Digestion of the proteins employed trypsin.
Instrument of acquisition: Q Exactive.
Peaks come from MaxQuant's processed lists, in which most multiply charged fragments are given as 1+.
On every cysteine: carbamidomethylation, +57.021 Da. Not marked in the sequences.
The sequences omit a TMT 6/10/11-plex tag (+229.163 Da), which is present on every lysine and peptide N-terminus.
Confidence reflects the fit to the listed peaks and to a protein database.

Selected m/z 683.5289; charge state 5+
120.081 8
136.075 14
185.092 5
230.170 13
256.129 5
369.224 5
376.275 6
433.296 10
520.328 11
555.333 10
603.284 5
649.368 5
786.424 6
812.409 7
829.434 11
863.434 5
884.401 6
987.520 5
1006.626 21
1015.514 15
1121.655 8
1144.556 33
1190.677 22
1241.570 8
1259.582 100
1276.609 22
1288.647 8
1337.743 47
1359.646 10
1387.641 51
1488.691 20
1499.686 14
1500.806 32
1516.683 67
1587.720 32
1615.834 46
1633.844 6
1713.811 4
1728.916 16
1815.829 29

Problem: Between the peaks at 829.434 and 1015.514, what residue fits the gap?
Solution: With a residue mass of 186.079, tryptophan (W) matches the gap of 186.080.

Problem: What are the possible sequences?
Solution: GRAEGEWEDQEALDYFS[+79.9663]DKESGK (prob. 99%)

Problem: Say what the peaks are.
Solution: 120.081 (imm F), 136.075 (imm Y), 230.170 (whole tag), 376.275 (y1), 433.296 (y2), 520.328 (y3), 649.368 (y4), 812.409 (b6-NH3), 829.434 (b6), 987.520 (a7), 1006.626 (y5), 1015.514 (b7), 1121.655 (y6), 1144.556 (b8), 1190.677 (y7-H3PO4), 1241.570 (b9-H2O), 1259.582 (b9), 1288.647 (y7), 1337.743 (y8-H3PO4), 1359.646 (a10), 1387.641 (b10), 1488.691 (a11), 1500.806 (y9-H3PO4), 1516.683 (b11), 1587.720 (b12), 1615.834 (y10-H3PO4), 1713.811 (y10), 1728.916 (y11-H3PO4), 1815.829 (b14)